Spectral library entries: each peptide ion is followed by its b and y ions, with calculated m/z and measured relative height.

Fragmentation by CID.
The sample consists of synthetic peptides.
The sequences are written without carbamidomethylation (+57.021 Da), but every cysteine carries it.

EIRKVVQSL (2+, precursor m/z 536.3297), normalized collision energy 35
219.134: 3 = y2,
243.134: 1 = b2,
313.703: 1 = b5^2,
337.216: 1 = y6^2,
347.193: 3 = y3,
363.237: 1 = b6^2,
399.235: 2 = b3,
415.266: 3 = y7^2,
427.266: 3 = b7^2,
446.261: 2 = y4,
470.782: 10 = b8^2,
471.808: 34 = y8^2,
527.330: 100 = b4,
545.329: 1 = y5,
626.398: 6 = b5,
673.424: 2 = y6,
725.467: 13 = b6,
829.525: 2 = y7,
853.525: 4 = b7

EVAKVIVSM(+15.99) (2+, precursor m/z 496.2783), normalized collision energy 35
166.053: 12 = y1,
229.118: 4 = b2,
253.085: 100 = y2,
300.155: 1 = b3,
352.154: 60 = y3,
370.239: 1 = b7^2,
382.223: 1 = y7^2,
428.250: 2 = b4,
465.238: 15 = y4,
527.319: 2 = b5,
564.306: 15 = y5,
640.403: 10 = b6,
692.401: 5 = y6,
739.471: 17 = b7,
763.438: 14 = y7,
826.503: 5 = b8,
862.507: 1 = y8

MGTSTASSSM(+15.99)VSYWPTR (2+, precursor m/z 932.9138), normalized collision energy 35
276.167: 1 = y2,
290.117: 1 = b3,
373.219: 64 = y3,
377.149: 1 = b4,
478.197: 3 = b5,
528.253: 2 = y8^2,
549.234: 4 = b6,
559.299: 100 = y4,
571.769: 1 = y9^2,
615.285: 1 = y10^2,
636.266: 2 = b7,
694.319: 2 = y12^2,
722.362: 23 = y5,
723.298: 8 = b8,
788.359: 2 = y14^2,
809.394: 55 = y6,
810.330: 20 = b9,
838.883: 4 = y15^2,
867.394: 3 = y16^2,
908.462: 24 = y7,
957.365: 2 = b10,
1055.498: 13 = y8,
1056.434: 20 = b11,
1142.530: 23 = y9,
1143.466: 21 = b12,
1229.562: 25 = y10,
1306.529: 26 = b13,
1316.594: 49 = y11,
1387.631: 16 = y12,
1488.679: 6 = y13,
1492.608: 32 = b14,
1575.711: 1 = y14,
1589.661: 1 = b15,
1690.709: 2 = b16

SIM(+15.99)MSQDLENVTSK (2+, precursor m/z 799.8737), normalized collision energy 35
234.145: 3 = y2,
335.193: 29 = y3,
348.159: 13 = b3,
395.719: 1 = y7^2,
434.261: 9 = y4,
453.232: 1 = y8^2,
479.199: 6 = b4,
517.262: 1 = y9^2,
548.304: 31 = y5,
560.778: 1 = y10^2,
566.231: 7 = b5,
626.298: 1 = y11^2,
677.346: 28 = y6,
694.290: 6 = b6,
699.816: 100 = y12^2,
756.358: 3 = y13^2,
790.430: 29 = y7,
809.317: 3 = b7,
905.457: 33 = y8,
922.401: 8 = b8,
1033.516: 31 = y9,
1051.443: 11 = b9,
1120.548: 35 = y10,
1165.486: 7 = b10,
1251.589: 27 = y11,
1264.555: 34 = b11,
1365.603: 8 = b12,
1398.624: 5 = y12,
1452.635: 3 = b13,
1511.708: 1 = y13

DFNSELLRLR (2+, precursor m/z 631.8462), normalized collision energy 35
263.103: 1 = b2,
288.203: 2 = y2,
335.740: 3 = y5^2,
377.146: 1 = b3,
400.261: 1 = y6^2,
443.777: 4 = y7^2,
444.304: 4 = y3,
464.178: 1 = b4,
488.248: 1 = b8^2,
500.799: 4 = y8^2,
544.790: 1 = b9^2,
557.388: 2 = y4,
574.333: 100 = y9^2,
593.220: 1 = b5,
670.472: 3 = y5,
706.304: 1 = b6,
799.515: 1 = y6,
819.388: 1 = b7,
886.547: 1 = y7,
975.489: 3 = b8,
1000.590: 1 = y8,
1088.573: 5 = b9

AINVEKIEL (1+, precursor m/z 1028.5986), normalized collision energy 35
299.171: 2 = b3,
374.229: 1 = y3,
398.240: 7 = b4,
502.324: 8 = y4,
527.282: 17 = b5,
631.366: 5 = y5,
655.377: 11 = b6,
730.435: 3 = y6,
768.461: 100 = b7,
844.477: 5 = y7,
897.504: 58 = b8,
957.562: 1 = y8

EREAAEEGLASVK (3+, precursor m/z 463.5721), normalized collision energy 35
147.113: 2 = y1,
167.110: 1 = y3^2,
202.629: 1 = y4^2,
208.100: 1 = b3^2,
243.619: 1 = b4^2,
246.181: 6 = y2,
259.171: 8 = y5^2,
279.138: 7 = b5^2,
286.151: 3 = b2,
287.682: 4 = y6^2,
333.213: 28 = y3,
343.659: 35 = b6^2,
352.203: 16 = y7^2,
404.250: 55 = y4,
408.180: 55 = b7^2,
415.194: 3 = b3,
416.724: 16 = y8^2,
436.691: 23 = b8^2,
486.231: 6 = b4,
487.761: 1 = y10^2,
493.233: 23 = b9^2,
517.334: 20 = y5,
528.751: 16 = b10^2,
557.268: 27 = b5,
572.267: 4 = b11^2,
574.356: 100 = y6,
621.802: 5 = b12^2,
630.333: 1 = y12^2,
686.310: 25 = b6,
703.398: 40 = y7,
815.353: 4 = b7,
832.441: 5 = y8,
872.374: 5 = b8,
903.478: 1 = y9,
985.458: 1 = b9

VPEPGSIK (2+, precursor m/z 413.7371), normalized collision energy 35
147.113: 1 = y1,
197.128: 3 = b2,
202.629: 1 = y4^2,
251.155: 1 = y5^2,
260.197: 1 = y2,
315.676: 1 = y6^2,
326.171: 4 = b3,
347.229: 1 = y3,
364.203: 100 = y7^2,
480.245: 1 = b5,
501.303: 11 = y5,
567.277: 1 = b6,
630.346: 10 = y6,
680.361: 1 = b7,
727.398: 10 = y7

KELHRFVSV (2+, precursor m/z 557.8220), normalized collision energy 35
205.118: 8 = y2,
258.145: 5 = b2,
304.182: 1 = y5^2,
304.187: 1 = y3,
332.698: 2 = b5^2,
371.229: 9 = b3,
372.711: 5 = y6^2,
406.232: 5 = b6^2,
429.253: 10 = y7^2,
451.255: 2 = y4,
455.767: 100 = b7^2,
493.775: 17 = y8^2,
499.283: 40 = b8^2,
508.288: 54 = b4,
607.356: 22 = y5,
664.389: 10 = b5,
744.415: 33 = y6,
811.457: 5 = b6,
857.499: 48 = y7,
910.526: 7 = b7,
986.542: 29 = y8,
997.558: 1 = b8

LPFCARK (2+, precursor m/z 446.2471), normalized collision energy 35
147.113: 1 = y1,
211.144: 6 = b2,
267.644: 1 = y4^2,
303.214: 1 = y2,
341.179: 18 = y5^2,
358.213: 2 = b3,
373.194: 3 = b6^2,
374.251: 4 = y3,
389.705: 100 = y6^2,
518.243: 1 = b4,
534.282: 9 = y4,
589.280: 1 = b5,
681.350: 22 = y5,
745.381: 3 = b6,
778.403: 6 = y6